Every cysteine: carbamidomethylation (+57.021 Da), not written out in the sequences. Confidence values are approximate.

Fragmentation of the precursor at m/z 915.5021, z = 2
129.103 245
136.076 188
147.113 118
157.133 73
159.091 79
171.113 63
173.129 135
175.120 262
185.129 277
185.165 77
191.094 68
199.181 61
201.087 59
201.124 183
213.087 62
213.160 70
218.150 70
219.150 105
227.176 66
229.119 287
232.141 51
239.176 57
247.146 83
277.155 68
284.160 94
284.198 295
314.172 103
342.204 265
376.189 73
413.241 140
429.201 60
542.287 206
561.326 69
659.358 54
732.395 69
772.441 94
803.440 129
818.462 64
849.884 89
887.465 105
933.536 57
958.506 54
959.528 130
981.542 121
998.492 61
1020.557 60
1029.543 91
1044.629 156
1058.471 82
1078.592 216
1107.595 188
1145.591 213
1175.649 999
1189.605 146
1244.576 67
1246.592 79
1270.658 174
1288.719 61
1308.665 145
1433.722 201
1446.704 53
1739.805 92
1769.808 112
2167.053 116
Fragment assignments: 147.113 = y1, 218.150 = y2, 981.542 = y9, 1078.592 = y10, 1175.649 = y11, 1288.719 = y12, 229.119 = b2, 342.204 = b3, 413.241 = b4, 542.287 = b5, 129.103 = y1-H2O, 201.124 = a2, 314.172 = internal LAE, 659.358 = internal PPHVEV
ID: DLLAELPPHVEVIDAAK, probability 0.99
PTMs: none
Theoretical neutral mass: 1828.9935 Da
Intensity explained: 37%
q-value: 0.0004
Species: Streptomyces rimosus
Stretches of unproven order: D1-L2, H9-A15
Probably mixed in: LAVIYYSSTGTITELAK [z=2] - 185.129 = b2, 284.198 = b3, 561.326 = y5, 1020.557 = y10, 1107.595 = y11, 1270.658 = y12, 1433.722 = y13

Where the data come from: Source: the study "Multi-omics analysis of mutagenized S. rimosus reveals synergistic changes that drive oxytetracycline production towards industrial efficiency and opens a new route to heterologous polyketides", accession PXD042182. Sample organism: Streptomyces rimosus subsp. rimosus. Recorded for this sample: material: cells. Digestion: trypsin. The instrument used was Q Exactive HF. Fragment peaks have been charge-reduced to 1+ wherever their charge could be determined.